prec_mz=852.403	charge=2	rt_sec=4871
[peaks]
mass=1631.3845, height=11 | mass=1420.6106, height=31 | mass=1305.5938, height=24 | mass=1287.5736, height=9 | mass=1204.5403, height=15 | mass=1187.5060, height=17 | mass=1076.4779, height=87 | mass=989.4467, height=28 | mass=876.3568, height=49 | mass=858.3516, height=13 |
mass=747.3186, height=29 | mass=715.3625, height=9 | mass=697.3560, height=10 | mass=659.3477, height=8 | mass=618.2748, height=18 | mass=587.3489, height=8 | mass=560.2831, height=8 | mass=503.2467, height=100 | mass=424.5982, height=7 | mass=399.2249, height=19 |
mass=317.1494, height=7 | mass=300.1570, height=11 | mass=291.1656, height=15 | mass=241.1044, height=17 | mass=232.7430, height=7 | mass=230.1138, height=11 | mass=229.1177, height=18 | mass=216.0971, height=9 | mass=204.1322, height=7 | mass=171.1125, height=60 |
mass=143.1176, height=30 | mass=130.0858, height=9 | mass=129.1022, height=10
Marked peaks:
204.13  y2
291.17  y3
503.25  y5
618.27  y6
747.32  y7
876.36  y8
989.45  y9
1076.48  y10
1204.54  y11
1305.59  y12
1420.61  y13
171.11  b2
399.22  b4
715.36  b7
129.10  y1-H2O
130.09  y1-NH3
858.35  y8-H2O
1187.51  y11-NH3
1287.57  y12-H2O
697.36  b7-H2O
143.12  a2
216.10  internal QS
229.12  internal LD
230.11  internal TQ
300.16  internal ALD
Ranking:
  VALDTQSLEEDPDSGK, very strong
Modifications: none; Chemical formula: C70H114N18O31; Monoisotopic mass: 1702.7897 Da; Explained intensity: 90%; Bonds covered: 12 of 15; Precursor neutral mass: 1702.791 Da; Stretches of unproven order: V1-A2, P12-D13, G15-K16

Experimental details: In terms of species, the sample is from Arabidopsis thaliana. Sample conditions: material: seedlings; time: 8 days growth, 6 h biotin labelling; medium: liquid medium; extract: streptavidin-purified biotinylated proteins, on-bead trypsin digest. The enzyme used for digestion was trypsin. MS/MS acquired on Q Exactive Plus.